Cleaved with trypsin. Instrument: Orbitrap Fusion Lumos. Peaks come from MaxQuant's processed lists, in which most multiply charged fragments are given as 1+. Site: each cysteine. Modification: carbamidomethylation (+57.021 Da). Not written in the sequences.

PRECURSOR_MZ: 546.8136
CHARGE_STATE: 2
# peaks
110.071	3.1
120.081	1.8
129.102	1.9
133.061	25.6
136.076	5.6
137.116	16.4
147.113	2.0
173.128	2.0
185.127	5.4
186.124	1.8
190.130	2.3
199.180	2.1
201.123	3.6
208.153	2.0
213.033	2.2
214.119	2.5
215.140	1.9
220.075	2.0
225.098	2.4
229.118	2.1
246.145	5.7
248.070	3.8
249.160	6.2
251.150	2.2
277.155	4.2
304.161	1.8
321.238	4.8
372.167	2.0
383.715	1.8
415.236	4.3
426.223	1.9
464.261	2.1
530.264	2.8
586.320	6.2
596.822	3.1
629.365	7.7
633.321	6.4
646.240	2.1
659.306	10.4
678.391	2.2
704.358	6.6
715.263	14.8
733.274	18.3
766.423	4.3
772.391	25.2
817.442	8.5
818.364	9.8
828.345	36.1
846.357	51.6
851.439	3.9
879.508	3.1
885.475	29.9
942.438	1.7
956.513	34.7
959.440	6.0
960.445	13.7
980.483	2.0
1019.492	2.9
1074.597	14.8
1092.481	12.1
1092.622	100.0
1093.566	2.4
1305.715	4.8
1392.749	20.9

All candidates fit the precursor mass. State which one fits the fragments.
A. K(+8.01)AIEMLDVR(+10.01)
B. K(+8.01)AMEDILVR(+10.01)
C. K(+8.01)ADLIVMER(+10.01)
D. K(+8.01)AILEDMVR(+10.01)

D
A count of matched b and y ions gives 6 for A, 4 for B, 4 for C and 10 for D.

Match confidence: high
Fragment annotation: 185.13 = y1 | 415.24 = y3 | 530.26 = y4 | 659.31 = y5 | 772.39 = y6 | 885.48 = y7 | 956.51 = y8 | 208.15 = b2 | 321.24 = b3 | 678.39 = b6 | 1092.62 = p